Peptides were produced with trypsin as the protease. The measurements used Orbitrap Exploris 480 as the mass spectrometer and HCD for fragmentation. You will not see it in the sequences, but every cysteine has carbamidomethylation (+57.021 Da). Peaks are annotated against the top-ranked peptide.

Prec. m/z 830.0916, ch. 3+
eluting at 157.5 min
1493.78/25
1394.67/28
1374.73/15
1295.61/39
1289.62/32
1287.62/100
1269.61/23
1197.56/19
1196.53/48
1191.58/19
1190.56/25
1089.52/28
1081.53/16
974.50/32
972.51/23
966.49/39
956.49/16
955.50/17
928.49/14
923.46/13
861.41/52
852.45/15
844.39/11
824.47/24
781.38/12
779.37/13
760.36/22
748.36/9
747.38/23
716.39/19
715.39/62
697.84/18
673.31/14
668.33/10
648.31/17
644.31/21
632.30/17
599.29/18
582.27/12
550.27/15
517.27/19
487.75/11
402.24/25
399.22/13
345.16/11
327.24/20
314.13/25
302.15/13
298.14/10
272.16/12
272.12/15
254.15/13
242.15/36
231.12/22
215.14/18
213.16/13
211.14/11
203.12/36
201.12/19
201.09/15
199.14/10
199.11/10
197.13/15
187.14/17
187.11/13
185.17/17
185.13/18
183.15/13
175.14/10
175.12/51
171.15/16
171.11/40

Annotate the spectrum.
y1 (175.12); y3 (402.24); y4 (517.27); y5 (632.30); y6 (760.36); y7 (861.41); y8 (974.50); y8²⁺ (487.75); y9 (1089.52); y10 (1190.56); y11 (1287.62); y11²⁺ (644.31); b2 (171.11); b3 (242.15); b9 (824.47); b10 (955.50); y7-NH3 (844.39); y8-H2O (956.49); y11-H2O (1269.61); PTD internal (314.13)

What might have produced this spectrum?
1. VAALLGPMAMFVPTDITQDDQVR 0.99
Likely co-fragmented peptide: VMAAAEAEALANNWAVTIVVVDDGGHPLAMQR/4 at m/z 830.67, with b2 (231.12); b3 (302.15); y6 (715.39); y7 (852.45); y12 (1295.61)